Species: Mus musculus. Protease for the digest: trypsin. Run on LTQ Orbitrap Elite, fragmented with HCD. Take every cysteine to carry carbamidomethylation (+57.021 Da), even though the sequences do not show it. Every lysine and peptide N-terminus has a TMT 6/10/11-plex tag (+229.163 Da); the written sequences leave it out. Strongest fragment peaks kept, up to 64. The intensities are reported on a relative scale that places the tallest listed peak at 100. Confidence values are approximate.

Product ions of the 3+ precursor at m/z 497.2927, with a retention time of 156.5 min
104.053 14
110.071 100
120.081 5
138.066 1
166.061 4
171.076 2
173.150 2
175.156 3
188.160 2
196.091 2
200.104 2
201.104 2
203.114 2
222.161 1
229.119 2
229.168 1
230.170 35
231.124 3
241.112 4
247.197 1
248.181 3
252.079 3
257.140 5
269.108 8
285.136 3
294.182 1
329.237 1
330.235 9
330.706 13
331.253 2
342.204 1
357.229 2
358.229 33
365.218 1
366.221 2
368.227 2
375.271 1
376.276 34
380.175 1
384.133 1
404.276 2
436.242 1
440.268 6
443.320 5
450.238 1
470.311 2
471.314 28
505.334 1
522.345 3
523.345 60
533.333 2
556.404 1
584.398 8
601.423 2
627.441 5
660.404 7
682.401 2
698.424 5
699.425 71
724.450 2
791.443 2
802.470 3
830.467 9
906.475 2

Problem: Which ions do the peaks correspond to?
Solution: 376.276 [y1], 523.345 [y2], 660.404 [y3], 330.706 [y3++], 791.443 [y4], 906.475 [y5], 358.229 [b1], 471.314 [b2], 584.398 [b3], 699.425 [b4], 830.467 [b5], 505.334 [y2-H2O], 682.401 [b4-NH3], 330.235 [a1], 443.320 [a2], 556.404 [a3], 802.470 [a5], 229.119 [internal LD], 241.112 [internal MH-CO], 257.140 [internal HF-CO], 269.108 [internal MH], 285.136 [internal HF], 342.204 [internal LLD], 384.133 [internal DMH], 104.053 [imm. M], 110.071 [imm. H], 120.081 [imm. F], 230.170 [cleaved tag]

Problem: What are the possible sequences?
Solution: QLLDMHFK
Confidence in the match: 99%

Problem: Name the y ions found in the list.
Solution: y1, y2, y3, y4 and y5.

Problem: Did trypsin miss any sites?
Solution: Zero.